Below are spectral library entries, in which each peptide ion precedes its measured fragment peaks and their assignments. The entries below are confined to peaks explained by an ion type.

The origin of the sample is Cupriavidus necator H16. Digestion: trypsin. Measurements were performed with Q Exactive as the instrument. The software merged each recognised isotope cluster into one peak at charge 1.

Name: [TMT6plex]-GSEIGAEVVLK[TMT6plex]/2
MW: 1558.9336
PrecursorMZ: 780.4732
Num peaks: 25
230.172 23 intact tag
287.193 2 b1
346.230 2 a2
374.226 2 b2
376.278 16 y1
475.274 5 a3
489.362 10 y2
503.269 14 b3
588.359 3 a4
588.430 6 y3
616.353 6 b4
673.374 5 b5
687.499 4 y4
716.416 2 a6
744.412 6 b6
816.542 3 y5
845.459 2 a7
873.454 14 b7
887.576 2 y6
944.602 8 y7
972.523 11 b8
1057.682 3 y8
1071.591 9 b9
1184.676 4 b10
1559.946 100 precursor
Confidence: 99%

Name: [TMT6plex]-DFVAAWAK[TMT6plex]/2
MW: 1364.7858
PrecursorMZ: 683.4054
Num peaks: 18
120.082 7 immonium F
159.093 11 immonium W
230.172 100 intact tag
345.199 48 b1
376.278 57 y1
447.315 24 y2
464.273 18 a2
492.268 37 b2
563.341 14 a3
591.336 31 b3
633.395 23 y3
662.375 42 b4
704.432 19 y4
733.411 39 b5
775.469 26 y5
874.540 8 y6
919.491 11 b6
1021.607 8 y7
Confidence: 90%

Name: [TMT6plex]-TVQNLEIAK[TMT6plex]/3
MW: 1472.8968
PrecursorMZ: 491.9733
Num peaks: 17
101.072 10 immonium Q
102.056 11 immonium E
230.172 71 intact tag
331.220 23 b1
376.278 64 y1
402.293 7 a2
430.289 50 b2
447.315 100 y2
530.353 7 a3
558.347 65 b3
560.399 49 y3
644.396 13 a4
671.435 6 y4-H2O
672.390 93 b4
689.441 22 y4
785.474 17 b5
914.516 17 b6
Confidence: 99%

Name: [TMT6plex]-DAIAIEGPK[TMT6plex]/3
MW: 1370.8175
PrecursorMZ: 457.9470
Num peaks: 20
102.056 21 immonium E
155.083 3 internal GP
215.141 5 internal IE-CO
230.172 39 intact tag
237.170 37 y2++
243.136 3 internal IE
345.199 17 b1
376.278 61 y1
388.241 8 a2
416.237 36 b2
473.331 38 y2
501.326 12 a3
529.321 55 b3
530.353 35 y3
572.364 7 a4
600.358 100 b4
641.384 11 y4-H2O
659.395 14 y4
685.447 3 a5
713.442 15 b5
Confidence: 99%

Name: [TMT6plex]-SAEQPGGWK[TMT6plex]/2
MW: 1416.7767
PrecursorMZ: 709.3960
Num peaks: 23
230.172 40 intact tag
289.209 4 a1
317.204 8 b1
360.246 4 a2
376.278 16 y1
388.241 7 b2
489.289 6 a3
517.284 21 b3
562.358 4 y2
617.348 9 a4
619.380 4 y3
645.343 22 b4
676.400 5 y4
773.453 37 y5
799.419 2 b6
856.438 4 b7
884.486 5 y6-NH3
901.512 3 y6
1014.527 2 a8
1030.554 3 y7
1042.519 2 b8
1101.595 3 y8
1417.788 100 precursor
Confidence: 99%